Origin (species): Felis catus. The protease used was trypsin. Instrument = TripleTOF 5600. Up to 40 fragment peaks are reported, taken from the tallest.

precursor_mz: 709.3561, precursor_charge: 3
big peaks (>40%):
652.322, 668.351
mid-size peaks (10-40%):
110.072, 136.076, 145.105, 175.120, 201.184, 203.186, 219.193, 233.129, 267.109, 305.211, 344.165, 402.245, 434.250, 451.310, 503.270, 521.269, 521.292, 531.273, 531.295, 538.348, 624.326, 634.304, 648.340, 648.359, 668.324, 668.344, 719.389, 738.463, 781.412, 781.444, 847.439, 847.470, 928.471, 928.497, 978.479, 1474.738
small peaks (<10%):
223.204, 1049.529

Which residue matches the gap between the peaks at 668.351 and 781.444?
Measured gap 113.093 versus residue mass 113.084: a match to leucine or isoleucine (L/I).

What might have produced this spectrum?
(itraq8)-ESMPYTNAFIHEVQR (firm)

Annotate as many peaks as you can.
110.072: imm H
136.076: imm Y
175.120: y1
267.109: int(HE)
305.211: intact tag
402.245: y3
434.250: b1
503.270: b2-H2O
521.292: b2
531.295: y4
624.326: a3
652.322: b3
668.351: y5
781.444: y6
928.497: y7
1474.738: y12

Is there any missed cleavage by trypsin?
None.

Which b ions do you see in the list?
b1, b2 and b3.

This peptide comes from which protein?
Cytochrome P450 family 2 subfamily J member 2 (CYP2J2, M3WEK4), residues 357 to 371.

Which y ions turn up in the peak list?
y1, y3, y4, y5, y6, y7 and y12.